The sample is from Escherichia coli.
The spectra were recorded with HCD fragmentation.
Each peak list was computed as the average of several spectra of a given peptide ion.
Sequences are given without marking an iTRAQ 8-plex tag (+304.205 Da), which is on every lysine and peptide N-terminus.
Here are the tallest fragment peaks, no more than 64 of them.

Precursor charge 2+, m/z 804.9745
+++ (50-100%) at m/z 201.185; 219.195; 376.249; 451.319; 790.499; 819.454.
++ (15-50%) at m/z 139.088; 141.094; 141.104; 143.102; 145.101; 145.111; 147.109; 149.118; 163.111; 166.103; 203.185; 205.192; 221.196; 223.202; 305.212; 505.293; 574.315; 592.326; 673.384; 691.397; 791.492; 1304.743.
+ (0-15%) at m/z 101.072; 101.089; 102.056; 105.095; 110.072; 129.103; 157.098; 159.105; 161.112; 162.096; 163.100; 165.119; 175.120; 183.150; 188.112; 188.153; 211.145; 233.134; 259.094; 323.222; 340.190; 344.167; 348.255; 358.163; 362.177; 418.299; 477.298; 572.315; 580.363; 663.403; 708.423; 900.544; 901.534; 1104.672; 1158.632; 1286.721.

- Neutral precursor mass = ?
  Take the m/z, subtract 1.00728, multiply what remains by 2, and you get 1607.934 Da.

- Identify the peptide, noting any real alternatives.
  AESVQPLEK, 0.99

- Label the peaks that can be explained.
  immonium Q	101.072
immonium E	102.056
whole tag	305.212
internal-PLE	340.190
a1	348.255
b1	376.249
y1	451.319
a2	477.298
b2	505.293
b3-H2O	574.315
y2	580.363
b3	592.326
a4	663.403
b4-H2O	673.384
b4	691.397
y4	790.499
y4 isotope	791.492
b5	819.454
y5-H2O	900.544
y5-NH3	901.534
b8	1158.632

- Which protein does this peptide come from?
  Ecotin (eco, P23827), residues 21 to 29.

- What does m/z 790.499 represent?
  What appears at m/z 790.499 is y4, namely the last 4 residues (PLEK), charge 1+.